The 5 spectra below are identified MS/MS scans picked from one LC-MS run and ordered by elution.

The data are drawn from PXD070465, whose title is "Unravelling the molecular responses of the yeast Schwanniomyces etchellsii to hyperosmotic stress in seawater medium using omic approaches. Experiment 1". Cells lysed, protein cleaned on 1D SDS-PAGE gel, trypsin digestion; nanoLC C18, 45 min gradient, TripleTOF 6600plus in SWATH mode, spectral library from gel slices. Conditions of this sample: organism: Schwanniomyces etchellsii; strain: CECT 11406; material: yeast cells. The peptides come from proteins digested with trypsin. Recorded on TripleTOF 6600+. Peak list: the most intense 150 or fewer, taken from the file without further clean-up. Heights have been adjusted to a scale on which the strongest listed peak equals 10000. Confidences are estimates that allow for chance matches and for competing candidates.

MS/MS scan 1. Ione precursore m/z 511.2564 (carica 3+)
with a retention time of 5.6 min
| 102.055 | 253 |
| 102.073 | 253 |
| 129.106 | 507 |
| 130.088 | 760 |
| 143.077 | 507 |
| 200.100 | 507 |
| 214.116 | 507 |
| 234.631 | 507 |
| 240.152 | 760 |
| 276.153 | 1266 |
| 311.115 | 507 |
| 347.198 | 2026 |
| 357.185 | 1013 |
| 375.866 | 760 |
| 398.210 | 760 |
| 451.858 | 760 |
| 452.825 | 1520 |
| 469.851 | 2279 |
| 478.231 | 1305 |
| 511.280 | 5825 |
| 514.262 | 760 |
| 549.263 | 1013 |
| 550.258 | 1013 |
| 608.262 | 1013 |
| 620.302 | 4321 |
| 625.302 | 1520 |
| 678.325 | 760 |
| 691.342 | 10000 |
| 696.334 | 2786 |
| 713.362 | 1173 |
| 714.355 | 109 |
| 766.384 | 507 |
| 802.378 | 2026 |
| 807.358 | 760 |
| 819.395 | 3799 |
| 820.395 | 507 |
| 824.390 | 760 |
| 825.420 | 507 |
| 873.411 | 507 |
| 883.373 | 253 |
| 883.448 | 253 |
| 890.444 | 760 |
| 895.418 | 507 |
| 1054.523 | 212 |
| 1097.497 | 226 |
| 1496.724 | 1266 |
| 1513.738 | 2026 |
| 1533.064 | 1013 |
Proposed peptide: QKQEQAQAAAMAEK, 99%
Chemical formula: C62H106N20O23S; Backbone bonds with an ion: 9 of 13; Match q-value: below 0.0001; Order not shown by the fragments: Q1-E4, E13-K14
Labelled peaks: 691.342 y_7, 620.302 y_6, 819.395 y_8, 696.334 b_6-NH3, 347.198 y_3, 802.378 y_8-NH3, 625.302 b_5-NH3, 478.231 y_4, 276.153 y_2, 713.362 b_6, 357.185 b_6(2+), 549.263 y_5, 130.088 y_1-NH3, 514.262 b_4, 824.390 b_7-NH3, 890.444 y_9, 200.100 int. QA, 214.116 int. AAA, 820.395 y_8 13C, 873.411 y_9-NH3, 895.418 b_8-NH3, 102.055 immonium E, 1054.523 b_10

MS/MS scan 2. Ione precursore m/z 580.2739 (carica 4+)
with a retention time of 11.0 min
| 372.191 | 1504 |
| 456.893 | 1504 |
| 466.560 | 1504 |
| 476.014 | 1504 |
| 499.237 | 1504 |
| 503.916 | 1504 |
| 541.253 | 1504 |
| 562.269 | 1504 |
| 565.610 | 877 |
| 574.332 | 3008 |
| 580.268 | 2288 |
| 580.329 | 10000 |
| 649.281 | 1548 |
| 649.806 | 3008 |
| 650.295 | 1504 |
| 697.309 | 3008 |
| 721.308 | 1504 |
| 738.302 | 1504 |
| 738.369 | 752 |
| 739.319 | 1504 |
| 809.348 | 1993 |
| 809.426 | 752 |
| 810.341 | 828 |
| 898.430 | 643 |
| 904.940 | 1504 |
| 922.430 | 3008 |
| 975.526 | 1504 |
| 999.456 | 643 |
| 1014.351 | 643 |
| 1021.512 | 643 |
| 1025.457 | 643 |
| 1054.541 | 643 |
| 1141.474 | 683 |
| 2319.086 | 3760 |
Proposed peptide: (-17.03)-QKDQVDGKDYHVLANNM(+15.99)ESK, 90%
Chemical formula: C97H152N28O36S; Backbone bonds with an ion: 8 of 19; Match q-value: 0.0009; Order not shown by the fragments: Q1-D6, G7-D9, Y10-H11, M17-K20
Labelled peaks: 697.309 b_6, 922.430 y_8, 809.348 y_7, 499.237 b_9(2+), 503.916 b_13(3+), 541.253 y_14(3+), 738.302 y_6, 904.940 b_16(2+), 565.610 b_15(3+), 1021.512 y_9

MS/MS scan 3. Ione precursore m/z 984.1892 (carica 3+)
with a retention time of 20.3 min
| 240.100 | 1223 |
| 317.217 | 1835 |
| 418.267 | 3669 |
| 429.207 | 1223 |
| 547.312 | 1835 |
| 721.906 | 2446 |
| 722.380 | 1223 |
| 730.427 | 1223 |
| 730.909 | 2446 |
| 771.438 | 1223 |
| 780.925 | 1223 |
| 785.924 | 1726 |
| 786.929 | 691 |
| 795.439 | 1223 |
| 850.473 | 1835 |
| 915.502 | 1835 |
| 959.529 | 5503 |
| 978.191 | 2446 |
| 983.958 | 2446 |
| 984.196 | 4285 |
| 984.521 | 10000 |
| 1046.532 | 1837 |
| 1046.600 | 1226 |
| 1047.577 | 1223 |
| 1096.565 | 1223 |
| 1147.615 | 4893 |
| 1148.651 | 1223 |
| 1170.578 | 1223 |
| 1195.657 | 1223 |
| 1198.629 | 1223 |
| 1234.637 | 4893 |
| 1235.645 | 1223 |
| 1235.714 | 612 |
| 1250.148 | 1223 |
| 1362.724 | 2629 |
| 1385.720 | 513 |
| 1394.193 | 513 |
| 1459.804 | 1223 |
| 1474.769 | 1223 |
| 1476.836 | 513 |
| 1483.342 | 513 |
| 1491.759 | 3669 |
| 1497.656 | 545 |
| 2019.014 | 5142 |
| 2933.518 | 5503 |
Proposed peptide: QKKPIHAEPPSFVEQSTSAEVLETGIK, 90%
Chemical formula: C131H212N34O43; Backbone bonds with an ion: 10 of 26; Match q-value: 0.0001; Order not shown by the fragments: Q1-E8, P9-V13, T17-S18, A19-E20, V21-L22, G25-K27
Labelled peaks: 959.529 y_9, 2019.014 y_19, 1147.615 y_11, 1234.637 y_12, 418.267 y_4, 1491.759 y_14, 1362.724 y_13, 721.906 b_13-NH3(2+), 978.191 precursor-H2O(3+), 317.217 y_3, 547.312 y_5, 915.502 b_8-NH3, 785.924 b_14-H2O(2+), 1096.565 b_20(2+), 1195.657 b_11-H2O, 1235.645 y_12 13C, 1459.804 b_13, 1394.193 b_26-NH3(2+)

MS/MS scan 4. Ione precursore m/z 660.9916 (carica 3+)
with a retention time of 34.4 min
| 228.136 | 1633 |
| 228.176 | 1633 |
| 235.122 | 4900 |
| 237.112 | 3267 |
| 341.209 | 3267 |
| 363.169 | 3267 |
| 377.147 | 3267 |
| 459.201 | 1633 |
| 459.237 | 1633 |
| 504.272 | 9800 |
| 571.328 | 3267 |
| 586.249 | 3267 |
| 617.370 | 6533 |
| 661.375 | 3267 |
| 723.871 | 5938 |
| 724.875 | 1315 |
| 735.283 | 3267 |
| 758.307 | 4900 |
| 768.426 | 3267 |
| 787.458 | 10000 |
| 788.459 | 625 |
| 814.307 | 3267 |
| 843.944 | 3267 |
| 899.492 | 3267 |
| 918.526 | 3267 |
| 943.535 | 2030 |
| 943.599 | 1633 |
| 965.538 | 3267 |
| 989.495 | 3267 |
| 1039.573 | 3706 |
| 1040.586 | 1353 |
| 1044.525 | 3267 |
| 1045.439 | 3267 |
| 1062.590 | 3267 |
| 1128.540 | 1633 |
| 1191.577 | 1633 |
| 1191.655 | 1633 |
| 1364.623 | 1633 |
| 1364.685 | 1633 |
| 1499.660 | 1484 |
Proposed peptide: NFTYFM(+15.99)VGSMGLLSAAGAK, 85%
Chemical formula: C89H137N21O26S2; Backbone bonds with an ion: 6 of 18; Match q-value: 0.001; Order not shown by the fragments: N1-T3, Y4-V7, G8-S9, G11-L12, S14-K19
Labelled peaks: 787.458 y_9, 504.272 y_6, 617.370 y_7, 363.169 b_3, 918.526 y_10, 1045.439 b_9-H2O, 1062.590 y_12, 1364.623 b_12, 788.459 y_9 13C

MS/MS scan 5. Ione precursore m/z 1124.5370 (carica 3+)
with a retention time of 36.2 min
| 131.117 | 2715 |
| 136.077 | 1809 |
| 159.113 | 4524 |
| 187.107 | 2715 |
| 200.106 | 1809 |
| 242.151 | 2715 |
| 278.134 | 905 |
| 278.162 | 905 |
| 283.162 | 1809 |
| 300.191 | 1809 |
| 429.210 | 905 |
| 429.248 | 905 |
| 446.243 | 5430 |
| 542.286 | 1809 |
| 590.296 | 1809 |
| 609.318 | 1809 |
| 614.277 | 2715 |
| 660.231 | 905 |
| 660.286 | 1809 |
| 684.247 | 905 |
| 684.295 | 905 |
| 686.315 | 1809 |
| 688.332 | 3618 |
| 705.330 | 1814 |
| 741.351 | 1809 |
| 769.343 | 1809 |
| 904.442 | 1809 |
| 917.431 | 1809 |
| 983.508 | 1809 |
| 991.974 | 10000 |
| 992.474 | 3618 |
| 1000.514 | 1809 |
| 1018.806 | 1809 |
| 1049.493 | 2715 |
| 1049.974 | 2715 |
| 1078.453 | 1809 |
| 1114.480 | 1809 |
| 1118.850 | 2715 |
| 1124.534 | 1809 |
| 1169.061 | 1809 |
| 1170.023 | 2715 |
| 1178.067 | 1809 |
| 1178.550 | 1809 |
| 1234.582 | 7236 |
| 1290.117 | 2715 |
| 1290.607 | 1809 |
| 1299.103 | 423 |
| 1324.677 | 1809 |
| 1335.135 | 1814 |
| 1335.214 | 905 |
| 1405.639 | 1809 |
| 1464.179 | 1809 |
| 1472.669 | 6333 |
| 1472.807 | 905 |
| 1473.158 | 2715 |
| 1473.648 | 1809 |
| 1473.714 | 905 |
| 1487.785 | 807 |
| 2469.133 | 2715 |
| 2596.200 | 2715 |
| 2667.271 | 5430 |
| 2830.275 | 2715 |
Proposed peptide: SVIQNYAQLQEDPQAFTDKFFEYYPMAK, 90%
Chemical formula: C156H223N35O47S; Backbone bonds with an ion: 11 of 27; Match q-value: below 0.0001; Order not shown by the fragments: S1-V2, L9-E11, P13-Y23, P25-K28
Labelled peaks: 991.974 y_16(2+), 1234.582 y_20(2+), 1472.669 y_24(2+), 446.243 y_4, 2667.271 y_22, 159.113 a_2, 688.332 b_6-NH3, 992.474 y_16(2+) 13C, 187.107 b_2, 242.151 int. IQ, 1049.493 y_17(2+), 1118.850 precursor-NH3(3+), 1290.117 y_21-NH3(2+), 2596.200 y_21, 2830.275 y_23, 136.077 immonium Y, 300.191 b_3, 542.286 b_5, 609.318 y_5, 904.442 b_8, 1000.514 b_9-NH3, 1124.534 precursor(3+), 1464.179 y_24-NH3(2+), 429.210 y_4-NH3